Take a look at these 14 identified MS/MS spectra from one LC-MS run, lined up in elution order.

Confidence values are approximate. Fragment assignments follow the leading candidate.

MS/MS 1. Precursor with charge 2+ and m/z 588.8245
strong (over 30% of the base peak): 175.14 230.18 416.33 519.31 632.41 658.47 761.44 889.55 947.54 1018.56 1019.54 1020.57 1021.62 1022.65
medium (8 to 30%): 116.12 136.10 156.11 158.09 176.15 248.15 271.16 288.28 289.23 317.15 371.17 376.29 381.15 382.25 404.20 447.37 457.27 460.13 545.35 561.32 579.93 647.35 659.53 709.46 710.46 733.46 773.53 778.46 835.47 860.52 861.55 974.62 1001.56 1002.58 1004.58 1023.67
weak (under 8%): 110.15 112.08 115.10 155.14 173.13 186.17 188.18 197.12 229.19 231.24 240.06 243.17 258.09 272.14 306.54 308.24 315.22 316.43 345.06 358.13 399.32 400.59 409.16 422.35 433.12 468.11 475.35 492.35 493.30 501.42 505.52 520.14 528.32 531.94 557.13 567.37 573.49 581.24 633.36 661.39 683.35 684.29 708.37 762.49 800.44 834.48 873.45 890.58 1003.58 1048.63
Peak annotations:
158.09 → y1-NH3
175.14 → y1
271.16 → y2-NH3
288.28 → y2
317.15 → b1
376.29 → a2
399.32 → y3-NH3
404.20 → b2
416.33 → y3
501.42 → b3-H2O
519.31 → b3
520.14 → b3 isotope
528.32 → y4-NH3
545.35 → y4
579.93 → precursor-H2O(2+)
632.41 → b4
633.36 → b4 isotope
658.47 → y5
659.53 → y5 isotope
733.46 → a5
761.44 → b5
762.49 → b5 isotope
773.53 → y6
860.52 → y7
889.55 → b6
890.58 → b6 isotope
974.62 → a7
1002.58 → b7
1003.58 → b7 isotope
ID: (+229.16)-SSDLEQLR (99%)

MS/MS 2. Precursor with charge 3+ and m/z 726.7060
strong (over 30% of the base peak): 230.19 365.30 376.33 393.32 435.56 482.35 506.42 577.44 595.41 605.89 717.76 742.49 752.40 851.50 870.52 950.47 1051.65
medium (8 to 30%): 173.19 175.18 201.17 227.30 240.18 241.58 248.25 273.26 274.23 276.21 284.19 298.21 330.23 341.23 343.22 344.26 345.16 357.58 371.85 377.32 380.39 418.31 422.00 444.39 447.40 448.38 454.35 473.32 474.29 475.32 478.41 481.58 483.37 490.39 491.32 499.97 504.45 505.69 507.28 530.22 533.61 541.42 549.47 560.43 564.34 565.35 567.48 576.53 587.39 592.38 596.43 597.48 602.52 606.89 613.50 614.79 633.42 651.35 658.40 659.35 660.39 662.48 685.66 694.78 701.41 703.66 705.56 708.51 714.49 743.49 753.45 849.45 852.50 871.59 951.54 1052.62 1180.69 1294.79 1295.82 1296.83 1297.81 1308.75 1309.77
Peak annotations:
175.18 → y1
298.21 → b3(2+)
371.85 → b4(2+)
418.31 → y3-NH3
454.35 → a2
482.35 → b2
483.37 → b2 isotope
499.97 → b6(2+)
564.34 → y4
577.44 → b3-H2O
595.41 → b3
596.43 → b3 isotope
605.89 → b8-H2O(2+)
614.79 → b8(2+)
651.35 → y5
742.49 → b4
743.49 → b4 isotope
752.40 → y6
753.45 → y6 isotope
851.50 → y7
870.52 → b5
871.59 → b5 isotope
950.47 → y8
951.54 → y8 isotope
1051.65 → y9
1052.62 → y9 isotope
1180.69 → y10
1308.75 → y11
1309.77 → b9-H2O
ID: (+229.16)-DHLFQQETVVTSEPYR (99%)

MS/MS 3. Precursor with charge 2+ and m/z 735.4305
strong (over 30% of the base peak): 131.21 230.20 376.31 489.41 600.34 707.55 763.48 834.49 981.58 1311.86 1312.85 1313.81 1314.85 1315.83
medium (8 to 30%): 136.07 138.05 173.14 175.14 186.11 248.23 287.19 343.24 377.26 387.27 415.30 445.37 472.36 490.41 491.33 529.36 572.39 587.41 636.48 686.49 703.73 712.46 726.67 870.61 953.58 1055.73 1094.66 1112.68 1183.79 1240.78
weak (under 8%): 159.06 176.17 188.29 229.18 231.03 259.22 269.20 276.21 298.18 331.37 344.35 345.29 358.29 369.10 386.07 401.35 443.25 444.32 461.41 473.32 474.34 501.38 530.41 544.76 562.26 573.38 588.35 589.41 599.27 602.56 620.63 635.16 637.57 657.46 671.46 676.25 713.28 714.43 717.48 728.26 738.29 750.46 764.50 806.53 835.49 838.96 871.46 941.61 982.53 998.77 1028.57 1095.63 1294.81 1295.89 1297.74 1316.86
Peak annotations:
136.07 → imm(Y)
259.22 → a1
287.19 → b1
358.29 → y1-H2O
376.31 → y1
377.26 → y1 isotope
387.27 → a2
415.30 → b2
472.36 → b3
473.32 → b3 isotope
489.41 → y2
490.41 → y2 isotope
501.38 → a4
529.36 → b4
530.41 → b4 isotope
572.39 → a5
600.34 → b5
636.48 → y3
637.57 → y3 isotope
707.55 → y4
726.67 → precursor-H2O(2+)
763.48 → b6
764.50 → b6 isotope
806.53 → a7
834.49 → b7
835.49 → b7 isotope
870.61 → y5
871.46 → y5 isotope
941.61 → y6
953.58 → a8
981.58 → b8
982.53 → b8 isotope
998.77 → y7
1055.73 → y8
1094.66 → b9
1095.63 → b9 isotope
1183.79 → y9
ID: (+229.16)-GQGGAYAFLK(+229.16) (99%)

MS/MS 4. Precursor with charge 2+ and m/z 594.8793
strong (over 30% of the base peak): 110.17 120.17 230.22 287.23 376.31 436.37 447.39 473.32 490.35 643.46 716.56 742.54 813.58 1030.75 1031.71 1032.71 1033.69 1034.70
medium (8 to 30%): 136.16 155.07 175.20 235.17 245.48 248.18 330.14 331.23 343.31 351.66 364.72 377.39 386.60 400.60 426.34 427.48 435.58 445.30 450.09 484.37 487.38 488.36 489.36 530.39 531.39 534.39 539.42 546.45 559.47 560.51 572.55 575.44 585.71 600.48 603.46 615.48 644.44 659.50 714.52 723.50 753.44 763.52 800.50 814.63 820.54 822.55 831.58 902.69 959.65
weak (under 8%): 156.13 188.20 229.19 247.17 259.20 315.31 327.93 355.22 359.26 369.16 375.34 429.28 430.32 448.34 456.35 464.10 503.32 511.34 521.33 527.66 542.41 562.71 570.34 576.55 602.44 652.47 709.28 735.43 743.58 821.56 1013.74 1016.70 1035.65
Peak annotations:
259.20 → a1
287.23 → b1
376.31 → y1
377.39 → y1 isotope
429.28 → y2-H2O
430.32 → y2-NH3
445.30 → a2
447.39 → y2
448.34 → y2 isotope
456.35 → b2-NH3
473.32 → b2
530.39 → b3
531.39 → b3 isotope
546.45 → y3
615.48 → a4
643.46 → b4
644.44 → b4 isotope
659.50 → y4
714.52 → a5
716.56 → y5
742.54 → b5
743.58 → b5 isotope
813.58 → b6
814.63 → b6 isotope
902.69 → y6
ID: (+229.16)-GWGLVAK(+229.16) (99%)

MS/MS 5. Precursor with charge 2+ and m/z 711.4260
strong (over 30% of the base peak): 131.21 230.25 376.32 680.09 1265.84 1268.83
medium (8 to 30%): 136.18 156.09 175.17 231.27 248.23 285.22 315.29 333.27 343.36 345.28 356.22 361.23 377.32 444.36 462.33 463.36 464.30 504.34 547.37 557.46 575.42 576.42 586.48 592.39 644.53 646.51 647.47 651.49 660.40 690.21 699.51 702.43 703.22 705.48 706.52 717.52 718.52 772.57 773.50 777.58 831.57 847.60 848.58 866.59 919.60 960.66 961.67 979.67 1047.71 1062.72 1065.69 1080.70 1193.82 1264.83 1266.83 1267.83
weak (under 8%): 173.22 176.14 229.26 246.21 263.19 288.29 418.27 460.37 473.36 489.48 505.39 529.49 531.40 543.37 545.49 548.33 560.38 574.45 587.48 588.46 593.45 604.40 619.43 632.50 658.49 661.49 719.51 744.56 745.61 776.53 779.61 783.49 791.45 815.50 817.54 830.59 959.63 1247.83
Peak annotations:
333.27 → a1
361.23 → b1
376.32 → y1
377.32 → y1 isotope
444.36 → b2-H2O
462.33 → b2
463.36 → y2
464.30 → y2 isotope
531.40 → y8(2+)
547.37 → a3
557.46 → b3-H2O
574.45 → y3-H2O
575.42 → b3
592.39 → y3
646.51 → b4
699.51 → b5-H2O
702.43 → precursor-H2O(2+)
705.48 → y4
717.52 → b5
776.53 → y5
847.60 → y6
959.63 → b7
960.66 → y7
961.67 → y7 isotope
ID: (+229.16)-MTIAALESK(+229.16) (99%)

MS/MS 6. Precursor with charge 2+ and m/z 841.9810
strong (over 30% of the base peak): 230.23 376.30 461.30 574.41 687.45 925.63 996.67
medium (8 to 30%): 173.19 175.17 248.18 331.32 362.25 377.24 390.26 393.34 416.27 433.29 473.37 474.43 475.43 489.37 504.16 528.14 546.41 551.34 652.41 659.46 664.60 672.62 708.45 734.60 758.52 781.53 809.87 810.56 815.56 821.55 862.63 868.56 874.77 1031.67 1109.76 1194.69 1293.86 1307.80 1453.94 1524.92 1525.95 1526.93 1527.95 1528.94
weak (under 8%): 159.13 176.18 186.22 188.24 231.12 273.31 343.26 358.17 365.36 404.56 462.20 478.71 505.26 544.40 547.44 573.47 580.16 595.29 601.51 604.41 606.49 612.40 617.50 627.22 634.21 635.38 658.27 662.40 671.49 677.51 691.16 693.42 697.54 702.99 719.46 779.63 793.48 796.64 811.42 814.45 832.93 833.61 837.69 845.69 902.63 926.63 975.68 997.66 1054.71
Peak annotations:
159.13 → imm(W)
365.36 → a1
376.30 → y1
377.24 → y1 isotope
393.34 → b1
489.37 → y2
551.34 → a2
573.47 → y3-NH3
659.46 → y4-H2O
677.51 → y4
708.45 → b3
734.60 → y5
793.48 → a4
821.55 → b4
862.63 → y6
975.68 → y7
1194.69 → b8
1307.80 → b9
ID: (+229.16)-YWELQGSTLK(+229.16) (90%)

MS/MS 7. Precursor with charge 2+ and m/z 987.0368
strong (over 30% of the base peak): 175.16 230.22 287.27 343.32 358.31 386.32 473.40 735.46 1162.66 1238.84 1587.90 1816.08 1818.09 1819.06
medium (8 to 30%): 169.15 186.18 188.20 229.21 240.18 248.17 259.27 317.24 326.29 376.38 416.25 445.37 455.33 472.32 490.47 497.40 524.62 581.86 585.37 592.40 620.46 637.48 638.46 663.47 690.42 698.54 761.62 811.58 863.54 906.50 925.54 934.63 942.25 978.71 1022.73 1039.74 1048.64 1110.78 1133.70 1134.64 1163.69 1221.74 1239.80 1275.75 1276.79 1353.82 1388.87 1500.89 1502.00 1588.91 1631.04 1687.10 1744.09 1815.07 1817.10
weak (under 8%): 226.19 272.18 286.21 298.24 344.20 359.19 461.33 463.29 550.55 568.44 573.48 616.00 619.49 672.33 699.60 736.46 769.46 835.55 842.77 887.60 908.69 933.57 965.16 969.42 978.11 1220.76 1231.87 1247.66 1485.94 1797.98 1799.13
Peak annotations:
175.16 → y1
229.21 → y2-NH3
259.27 → a1
287.27 → b1
326.29 → y3-NH3
343.32 → y3
358.31 → a2
386.32 → b2
445.37 → a3
455.33 → b3-H2O or y4-NH3
463.29 → y8(2+)
472.32 → y4
473.40 → b3
568.44 → y5-NH3
585.37 → y5
592.40 → a4
620.46 → b4
698.54 → y6
699.60 → y6 isotope
735.46 → b5
736.46 → b5 isotope
811.58 → y7
835.55 → a6
863.54 → b6
906.50 → a7
908.69 → y8-NH3
925.54 → y8
934.63 → b7
978.11 → precursor-H2O(2+)
1022.73 → y9-NH3
1039.74 → y9
1048.64 → b8
1110.78 → y10
1162.66 → b9
1163.69 → b9 isotope
1220.76 → y11-H2O
1221.74 → y11-NH3
1238.84 → y11
1239.80 → y11 isotope
1247.66 → a10
1275.75 → b10
1276.79 → b10 isotope
1353.82 → y12
1388.87 → b11
1500.89 → y13
1587.90 → y14
1588.91 → y14 isotope
1631.04 → b13
1687.10 → y15
ID: (+229.16)-GVSFDQANNLLIEPAR (99%)

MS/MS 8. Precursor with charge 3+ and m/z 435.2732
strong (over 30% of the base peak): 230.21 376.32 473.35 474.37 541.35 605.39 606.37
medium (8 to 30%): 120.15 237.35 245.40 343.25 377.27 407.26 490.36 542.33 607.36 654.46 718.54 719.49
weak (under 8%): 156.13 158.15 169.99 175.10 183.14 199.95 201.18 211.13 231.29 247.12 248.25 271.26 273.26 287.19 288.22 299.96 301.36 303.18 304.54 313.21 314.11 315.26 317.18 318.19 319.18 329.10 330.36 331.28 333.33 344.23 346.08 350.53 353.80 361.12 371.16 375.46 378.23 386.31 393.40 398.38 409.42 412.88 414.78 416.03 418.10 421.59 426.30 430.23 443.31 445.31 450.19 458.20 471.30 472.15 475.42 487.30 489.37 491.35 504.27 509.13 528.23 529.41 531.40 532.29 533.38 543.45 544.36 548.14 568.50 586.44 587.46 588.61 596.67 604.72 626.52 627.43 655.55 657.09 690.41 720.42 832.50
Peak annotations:
237.35 → y2(2+)
315.26 → a1
343.25 → b1
376.32 → y1
377.27 → y1 isotope
407.26 → b5-H2O(2+)
473.35 → y2
474.37 → y2 isotope
490.36 → b2
586.44 → y3
605.39 → b3
718.54 → b4
719.49 → b4 isotope
ID: (+229.16)-LM(+15.99)DLLPK(+229.16) (90%); alternatively (+229.16)-IM(+15.99)DLLPK(+229.16) (5%)
Mass alone cannot separate the I and L versions.

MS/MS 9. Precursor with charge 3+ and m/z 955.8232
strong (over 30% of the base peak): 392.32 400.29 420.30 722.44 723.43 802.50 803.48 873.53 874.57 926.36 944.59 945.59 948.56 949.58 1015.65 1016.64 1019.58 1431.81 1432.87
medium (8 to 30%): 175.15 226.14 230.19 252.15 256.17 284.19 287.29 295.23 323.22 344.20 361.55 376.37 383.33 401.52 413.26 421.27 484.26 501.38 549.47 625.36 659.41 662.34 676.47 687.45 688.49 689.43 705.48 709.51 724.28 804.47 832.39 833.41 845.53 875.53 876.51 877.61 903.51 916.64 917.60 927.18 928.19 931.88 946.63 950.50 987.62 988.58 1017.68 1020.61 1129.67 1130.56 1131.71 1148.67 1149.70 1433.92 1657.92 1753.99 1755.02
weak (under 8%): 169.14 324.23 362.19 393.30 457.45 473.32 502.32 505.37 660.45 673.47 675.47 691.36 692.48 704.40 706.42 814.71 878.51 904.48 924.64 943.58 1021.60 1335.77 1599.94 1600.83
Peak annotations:
175.15 → y1
287.29 → b1
383.33 → y3-NH3 or b2-NH3
400.29 → y3 or b2
473.32 → a3
501.38 → b3
502.32 → b3 isotope
625.36 → y5
673.47 → b12-H2O(2+)
687.45 → b4
704.40 → y6-H2O
705.48 → y6-NH3
706.42 → y6-NH3 isotope
722.44 → y6
723.43 → y6 isotope
802.50 → b5
803.48 → b5 isotope
833.41 → y7-H2O
845.53 → a6
873.53 → b6
874.57 → b6 isotope
877.61 → y16(2+)
926.36 → y17(2+)
944.59 → b7
945.59 → b7 isotope
948.56 → y8
949.58 → y8 isotope
987.62 → a8
1015.65 → b8
1016.64 → b8 isotope
1019.58 → y9
1020.61 → y9 isotope
1130.56 → y10-H2O
1131.71 → y10-H2O isotope
1148.67 → y10
1149.70 → y10 isotope
1335.77 → a12
1431.81 → y12
1432.87 → y12 isotope
1599.94 → y14
1600.83 → y14 isotope
1753.99 → y16
1755.02 → y16 isotope
ID: (+229.16)-GLTWDAAAPPGPAPWEAPEPPQPQR (99%)

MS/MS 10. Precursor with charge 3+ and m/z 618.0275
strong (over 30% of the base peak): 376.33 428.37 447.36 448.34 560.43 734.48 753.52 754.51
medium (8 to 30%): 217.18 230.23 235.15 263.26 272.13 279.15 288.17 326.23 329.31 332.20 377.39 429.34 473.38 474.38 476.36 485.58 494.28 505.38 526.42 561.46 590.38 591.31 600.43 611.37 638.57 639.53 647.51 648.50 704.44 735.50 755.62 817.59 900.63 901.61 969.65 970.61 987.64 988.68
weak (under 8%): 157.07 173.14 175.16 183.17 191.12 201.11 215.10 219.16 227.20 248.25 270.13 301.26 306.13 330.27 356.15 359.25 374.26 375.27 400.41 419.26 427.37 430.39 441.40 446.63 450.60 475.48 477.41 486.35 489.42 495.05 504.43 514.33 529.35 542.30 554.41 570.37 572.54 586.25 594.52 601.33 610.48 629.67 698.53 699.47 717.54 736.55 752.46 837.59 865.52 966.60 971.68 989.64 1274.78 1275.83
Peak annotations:
263.26 → b3(2+)
301.26 → a1
329.31 → b1
376.33 → y1
377.39 → y1 isotope
400.41 → a2
428.37 → b2
447.36 → y2
448.34 → y2 isotope
485.58 → b7-H2O(2+)
494.28 → b7(2+)
560.43 → y3
561.46 → y3 isotope
610.48 → a4
638.57 → b4
639.53 → b4 isotope
647.51 → y4
717.54 → y5-NH3
734.48 → y5
753.52 → b5
754.51 → b5 isotope
865.52 → y6
900.63 → b6
969.65 → b7-H2O
987.64 → b7
ID: (+229.16)-VVPLDFSMSSLAK(+229.16) (99%)

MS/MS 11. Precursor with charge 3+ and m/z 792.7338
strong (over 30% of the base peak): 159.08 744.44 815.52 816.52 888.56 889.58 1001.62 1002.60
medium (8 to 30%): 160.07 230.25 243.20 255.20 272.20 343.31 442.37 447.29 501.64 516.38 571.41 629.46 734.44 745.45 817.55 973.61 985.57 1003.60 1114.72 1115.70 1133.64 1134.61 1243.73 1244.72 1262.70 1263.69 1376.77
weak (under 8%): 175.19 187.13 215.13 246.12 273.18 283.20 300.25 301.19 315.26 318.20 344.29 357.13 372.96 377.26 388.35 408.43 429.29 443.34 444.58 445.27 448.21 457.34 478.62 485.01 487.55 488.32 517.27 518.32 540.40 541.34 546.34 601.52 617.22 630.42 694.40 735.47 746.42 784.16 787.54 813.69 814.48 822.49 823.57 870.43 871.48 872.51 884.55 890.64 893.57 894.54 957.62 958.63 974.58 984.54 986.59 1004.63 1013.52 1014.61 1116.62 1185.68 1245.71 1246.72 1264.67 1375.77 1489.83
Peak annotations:
159.08 → imm(W)
175.19 → y1
255.20 → y2-NH3
272.20 → y2
343.31 → y3
388.35 → b2
442.37 → y4
443.34 → y4 isotope
501.64 → y9(2+) or b7(2+)
516.38 → b3
517.27 → b3 isotope
571.41 → y5
601.52 → a4
629.46 → b4
630.42 → b4 isotope
734.44 → y6
735.47 → y6 isotope
744.44 → b5
745.45 → b5 isotope
815.52 → b6
816.52 → b6 isotope
871.48 → y8-NH3
888.56 → y8
889.58 → y8 isotope
894.54 → b14-H2O(2+)
973.61 → a7
985.57 → y9-NH3
986.59 → y9-NH3 isotope
1001.62 → b7
1002.60 → y9
1003.60 → y9 isotope
1114.72 → b8
1115.70 → b8 isotope
1133.64 → y10
1134.61 → y10 isotope
1243.73 → b9
1262.70 → y11
1375.77 → y12
ID: (+229.16)-ASQLDAWLEMNPGYEVAPR (99%)

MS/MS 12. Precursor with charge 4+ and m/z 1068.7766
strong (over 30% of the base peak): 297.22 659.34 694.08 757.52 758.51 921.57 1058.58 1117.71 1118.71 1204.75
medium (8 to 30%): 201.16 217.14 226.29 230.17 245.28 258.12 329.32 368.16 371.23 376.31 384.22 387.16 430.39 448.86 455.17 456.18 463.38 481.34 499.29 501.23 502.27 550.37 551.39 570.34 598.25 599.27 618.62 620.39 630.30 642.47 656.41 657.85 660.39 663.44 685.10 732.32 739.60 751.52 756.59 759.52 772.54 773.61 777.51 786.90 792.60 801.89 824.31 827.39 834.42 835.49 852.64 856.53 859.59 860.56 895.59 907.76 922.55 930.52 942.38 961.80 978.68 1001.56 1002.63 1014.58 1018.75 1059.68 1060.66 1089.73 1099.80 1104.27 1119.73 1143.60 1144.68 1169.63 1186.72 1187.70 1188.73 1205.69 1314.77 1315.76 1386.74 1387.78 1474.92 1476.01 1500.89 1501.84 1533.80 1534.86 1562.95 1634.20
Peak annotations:
329.32 → b1
430.39 → b2
656.41 → b4
659.34 → y6
660.39 → y6 isotope
694.08 → b10(2+)
757.52 → b5
758.51 → b5 isotope
772.54 → y7
859.59 → y8
860.56 → y8 isotope
930.52 → y9
1001.56 → y10
1002.63 → y10 isotope
1014.58 → b7
1058.58 → y11
1059.68 → y11 isotope
1143.60 → b8
1144.68 → b8 isotope
1169.63 → y12-NH3
1186.72 → y12
1187.70 → y12 isotope
1314.77 → y13
1315.76 → y13 isotope
1386.74 → b10
1387.78 → b10 isotope
1500.89 → y15
1501.84 → y15 isotope
1533.80 → b11
1534.86 → b11 isotope
ID: (+229.16)-VTPETPC(+57.02)ENEFAEGSALLPGSEAGVSVQQGAASLPLGGC(+57.02)R (90%)

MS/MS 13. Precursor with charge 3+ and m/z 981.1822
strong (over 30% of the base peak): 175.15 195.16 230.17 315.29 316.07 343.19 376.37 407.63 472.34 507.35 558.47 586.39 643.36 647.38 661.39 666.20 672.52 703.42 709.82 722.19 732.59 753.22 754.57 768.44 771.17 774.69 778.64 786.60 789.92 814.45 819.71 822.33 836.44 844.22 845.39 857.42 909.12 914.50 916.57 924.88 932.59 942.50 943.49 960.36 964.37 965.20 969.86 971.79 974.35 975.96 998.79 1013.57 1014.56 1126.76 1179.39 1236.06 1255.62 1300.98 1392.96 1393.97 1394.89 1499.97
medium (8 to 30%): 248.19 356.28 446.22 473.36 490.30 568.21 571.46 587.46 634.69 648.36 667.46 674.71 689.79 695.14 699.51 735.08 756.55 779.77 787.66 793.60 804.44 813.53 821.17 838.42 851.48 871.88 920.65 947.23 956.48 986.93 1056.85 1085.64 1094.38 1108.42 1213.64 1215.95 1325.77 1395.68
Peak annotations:
175.15 → y1
315.29 → a1
343.19 → b1
472.34 → b2
558.47 → a3
586.39 → b3
647.38 → y5
648.36 → y5 isotope
667.46 → y17(3+)
699.51 → b4
722.19 → y12(2+)
813.53 → b5
844.22 → y14(2+)
916.57 → y7
920.65 → b14(2+)
942.50 → b6
943.49 → b6 isotope
964.37 → b15(2+)
965.20 → y16(2+)
1013.57 → b7 or b16(2+)
1085.64 → y9-NH3
1126.76 → b8
1213.64 → y10-NH3
1236.06 → y21(2+)
1255.62 → b9
ID: (+229.16)-LENLNEAIEEDIVQSVLRPTNC(+57.02)R (99%)

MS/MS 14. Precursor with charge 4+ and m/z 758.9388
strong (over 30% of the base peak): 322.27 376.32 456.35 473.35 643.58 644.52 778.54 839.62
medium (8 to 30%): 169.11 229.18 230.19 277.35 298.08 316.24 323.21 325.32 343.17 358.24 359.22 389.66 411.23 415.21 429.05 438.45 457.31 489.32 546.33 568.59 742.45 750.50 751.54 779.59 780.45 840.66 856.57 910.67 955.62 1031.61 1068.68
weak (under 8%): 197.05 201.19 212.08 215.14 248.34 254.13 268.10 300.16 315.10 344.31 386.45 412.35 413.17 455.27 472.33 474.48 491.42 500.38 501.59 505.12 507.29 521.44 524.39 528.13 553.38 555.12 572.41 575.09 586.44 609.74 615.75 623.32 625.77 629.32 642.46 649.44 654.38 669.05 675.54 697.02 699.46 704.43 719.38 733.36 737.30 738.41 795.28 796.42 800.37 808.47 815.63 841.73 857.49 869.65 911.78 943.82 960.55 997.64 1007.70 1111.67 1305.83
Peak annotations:
277.35 → b3(2+)
322.27 → y4(2+)
343.17 → b1
358.24 → y1-H2O
359.22 → y1-NH3
376.32 → y1
438.45 → b6(2+) or b2-H2O
456.35 → b2
457.31 → b2 isotope
489.32 → y2
546.33 → y3
553.38 → b3
568.59 → b8(2+)
643.58 → y4
644.52 → y4 isotope
742.45 → y5
750.50 → a5
778.54 → b5
779.59 → b5 isotope
839.62 → y6
840.66 → y6 isotope
910.67 → y7
911.78 → y7 isotope
997.64 → y8
1111.67 → y9
1305.83 → b10
ID: (+229.16)-IIPPQPMEGLGFLDALNSAPVPGIK(+229.16) (99%)

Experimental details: Derived from Homo sapiens. The proteins underwent trypsin digestion. Fragmentation by HCD; spectra measured on Orbitrap Fusion. Fragment masses are of low resolution, good to about 0.5 m/z.